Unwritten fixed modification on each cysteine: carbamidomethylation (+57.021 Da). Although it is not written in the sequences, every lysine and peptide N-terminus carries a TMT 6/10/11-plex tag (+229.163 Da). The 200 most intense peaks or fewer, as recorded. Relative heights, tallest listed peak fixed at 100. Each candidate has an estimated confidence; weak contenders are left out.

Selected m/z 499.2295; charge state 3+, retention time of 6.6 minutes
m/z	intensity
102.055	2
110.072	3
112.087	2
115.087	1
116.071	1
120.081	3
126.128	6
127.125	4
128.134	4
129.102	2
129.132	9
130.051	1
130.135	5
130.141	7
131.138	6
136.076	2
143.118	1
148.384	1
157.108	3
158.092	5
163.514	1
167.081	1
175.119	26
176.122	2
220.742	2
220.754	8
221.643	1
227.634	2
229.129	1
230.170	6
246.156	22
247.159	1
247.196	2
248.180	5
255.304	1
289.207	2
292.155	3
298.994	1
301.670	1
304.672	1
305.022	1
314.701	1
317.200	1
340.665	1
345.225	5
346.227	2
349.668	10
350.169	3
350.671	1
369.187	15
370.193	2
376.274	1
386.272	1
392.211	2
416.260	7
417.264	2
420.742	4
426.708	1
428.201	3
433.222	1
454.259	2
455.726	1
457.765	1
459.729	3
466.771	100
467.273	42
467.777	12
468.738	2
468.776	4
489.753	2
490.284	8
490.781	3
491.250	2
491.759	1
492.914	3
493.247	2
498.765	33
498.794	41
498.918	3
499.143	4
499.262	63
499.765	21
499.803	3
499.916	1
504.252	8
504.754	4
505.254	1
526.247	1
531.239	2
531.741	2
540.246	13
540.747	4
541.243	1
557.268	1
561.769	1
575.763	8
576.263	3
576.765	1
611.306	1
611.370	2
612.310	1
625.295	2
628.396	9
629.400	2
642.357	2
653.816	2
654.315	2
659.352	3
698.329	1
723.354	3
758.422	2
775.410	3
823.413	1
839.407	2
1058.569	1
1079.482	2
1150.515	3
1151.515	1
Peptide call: SHEDIESM[+15.9949]M[+15.9949]R, 95%
Mods: oxidation on M8 and oxidation on M9
Monoisotopic mass: 1494.6646 Da
Precursor mass error: +1.4 ppm
Intensity explained: 17%
From protein: Acetyl-coenzyme A synthetase (acs, A0ABX6NI47)
Neutral mass: 1494.667 Da
Labelled peaks: 102.06: imm E, 110.07: imm H, 112.09: imm R-NH3, 126.13: tag reporter, 127.13: tag reporter, 128.13: tag reporter, 129.13: tag reporter, 130.14: tag reporter, 130.14: tag reporter, 131.14: tag reporter, 157.11: y1-H2O, 158.09: y1-NH3, 175.12: y1, 176.12: y1 13C, 227.63: b2++, 230.17: intact tag, 289.21: a1, 292.16: b3++, 317.20: b1, 340.67: b4-H2O++, 349.67: b4++, 350.17: b4++ 13C, 350.67: b4++ 13C2, 454.26: b2, 698.33: b4

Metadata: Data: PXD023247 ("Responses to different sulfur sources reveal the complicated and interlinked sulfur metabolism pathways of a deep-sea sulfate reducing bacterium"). This sample is of Oceanidesulfovibrio marinus origin. Conditions of this sample: run type: fraction series; strain: CS1; material: cells. Digestion enzyme: trypsin. Tandem mass spectra were obtained on Q Exactive Plus by means of HCD fragmentation.